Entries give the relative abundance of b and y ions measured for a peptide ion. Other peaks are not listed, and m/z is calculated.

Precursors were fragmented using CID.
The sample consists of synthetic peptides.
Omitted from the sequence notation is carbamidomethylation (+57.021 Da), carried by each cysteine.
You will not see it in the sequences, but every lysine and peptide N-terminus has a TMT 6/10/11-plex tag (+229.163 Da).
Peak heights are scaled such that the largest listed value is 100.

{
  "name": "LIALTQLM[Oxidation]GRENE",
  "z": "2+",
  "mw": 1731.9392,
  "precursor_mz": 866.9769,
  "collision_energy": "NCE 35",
  "peakList": [[1471.8503, 2, "b11"], [1390.6995, 52, "y12"], [1342.8079, 3, "b10"], [1277.6155, 65, "y11"], [1206.5784, 44, "y10"], [1186.7067, 7, "b9"], [1129.6852, 33, "b8"], [1093.4943, 59, "y9"], [992.4466, 24, "y8"], [982.6498, 58, "b7"], [869.5658, 26, "b6"], [793.4503, 100, "b12(2+)"], [751.3040, 26, "y6"], [741.5072, 52, "b5"], [736.4288, 49, "b11(2+)"], [695.8534, 11, "y12(2+)"], [671.9075, 19, "b10(2+)"], [640.4595, 99, "b4"], [639.3113, 33, "y11(2+)"], [604.2686, 46, "y5"], [603.7928, 7, "y10(2+)"], [547.2471, 9, "y4"], [527.3754, 99, "b3"], [456.3383, 95, "b2"], [432.6976, 2, "y7(2+)"], [391.1460, 5, "y3"], [376.1556, 2, "y6(2+)"], [343.2543, 79, "b1"], [262.1034, 2, "y2"]]
}

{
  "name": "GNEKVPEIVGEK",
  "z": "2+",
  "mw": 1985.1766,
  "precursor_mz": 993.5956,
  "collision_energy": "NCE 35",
  "peakList": [[1699.9995, 2, "y11"], [1610.9154, 33, "b11"], [1585.9565, 3, "y10"], [1481.8728, 6, "b10"], [1456.9139, 18, "y9"], [1424.8513, 46, "b9"], [1325.7830, 30, "b8"], [1212.6989, 33, "b7"], [1099.6560, 27, "y8"], [1083.6562, 2, "b6"], [1000.5876, 100, "y7"], [986.6035, 34, "b5"], [903.5349, 5, "y6"], [887.5351, 88, "b4"], [850.5034, 12, "y11(2+)"], [805.9614, 14, "b11(2+)"], [793.4819, 5, "y10(2+)"], [774.4922, 35, "y5"], [741.4401, 3, "b10(2+)"], [728.9606, 33, "y9(2+)"], [712.9293, 11, "b9(2+)"], [663.3951, 8, "b8(2+)"], [661.4082, 33, "y4"], [606.8531, 13, "b7(2+)"], [562.3398, 55, "y3"], [530.2772, 13, "b3"], [505.3183, 7, "y2"], [401.2346, 4, "b2"], [376.2757, 29, "y1"]]
}

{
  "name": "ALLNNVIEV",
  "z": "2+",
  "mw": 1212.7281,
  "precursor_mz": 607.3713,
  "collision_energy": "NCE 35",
  "peakList": [[1096.6564, 3, "b8"], [967.6138, 100, "b7"], [854.5297, 81, "b6"], [755.4613, 8, "b5"], [641.4184, 3, "b4"], [527.3754, 6, "b3"], [414.2914, 3, "b2"], [360.2129, 28, "y3"], [247.1288, 25, "y2"]]
}